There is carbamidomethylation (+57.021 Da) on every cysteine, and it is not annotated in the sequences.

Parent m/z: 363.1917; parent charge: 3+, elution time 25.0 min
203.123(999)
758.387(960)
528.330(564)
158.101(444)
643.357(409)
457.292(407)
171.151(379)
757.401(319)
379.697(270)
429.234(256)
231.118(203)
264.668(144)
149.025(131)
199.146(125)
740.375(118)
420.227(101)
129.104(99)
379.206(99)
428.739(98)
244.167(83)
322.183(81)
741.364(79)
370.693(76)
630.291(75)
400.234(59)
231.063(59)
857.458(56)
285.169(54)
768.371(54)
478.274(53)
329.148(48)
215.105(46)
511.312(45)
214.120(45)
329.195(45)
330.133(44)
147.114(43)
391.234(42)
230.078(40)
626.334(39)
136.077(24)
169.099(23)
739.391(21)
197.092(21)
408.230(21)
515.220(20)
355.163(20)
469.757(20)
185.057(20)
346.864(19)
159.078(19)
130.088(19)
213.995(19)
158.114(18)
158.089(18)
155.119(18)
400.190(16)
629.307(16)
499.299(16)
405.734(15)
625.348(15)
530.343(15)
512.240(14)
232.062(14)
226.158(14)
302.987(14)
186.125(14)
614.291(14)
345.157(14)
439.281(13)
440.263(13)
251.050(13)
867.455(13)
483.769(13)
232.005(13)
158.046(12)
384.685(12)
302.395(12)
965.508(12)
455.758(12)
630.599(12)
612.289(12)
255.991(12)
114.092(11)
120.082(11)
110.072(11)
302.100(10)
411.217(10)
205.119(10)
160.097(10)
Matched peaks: {"y1+ +K": 147.114, "y2+ +P": 244.167, "y4+ +GR": 457.292, "y5+ +A": 528.330, "y5++": 264.668, "y6+ +D": 643.357, "y6++": 322.183, "y7+ +N[Deamidated]": 758.387, "y7++": 379.697, "y8+ +V": 857.458, "y8++": 429.234, "b2+ +MV": 231.118, "y1-H2O+": 129.104, "y1-NH3+": 130.088, "y2-H2O+": 226.158, "y4-H2O+": 439.281, "y4-NH3+": 440.263, "y6-H2O+": 625.348, "y6-NH3+": 626.334, "y7-H2O+": 740.375, "y7-NH3+": 741.364, "y7-H2O++": 370.693, "y8-H2O++": 420.227, "y9-H2O++": 469.757, "a2+": 203.123, "internal VV-CO": 171.151, "internal VV": 199.146, "internal VN[Deamidated]": 215.105, "internal N[Deamidated]D": 231.063, "internal AGR": 285.169, "internal N[Deamidated]DA": 302.100, "internal VN[Deamidated]D": 330.133}
Best match: MVVN[Deamidated]DAGRPK
Confidence: 0.90
PTMs: deamidation on N4
Calculated monoisotopic mass: 1086.5492 Da
Mass error: +3.8 ppm
Intensity explained: 72%
Protein: Heat shock cognate 71 kDa protein (HSPA8, P11142)
Location: 93-102

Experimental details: Sample origin: Homo sapiens. Tandem mass spectra were obtained by HCD.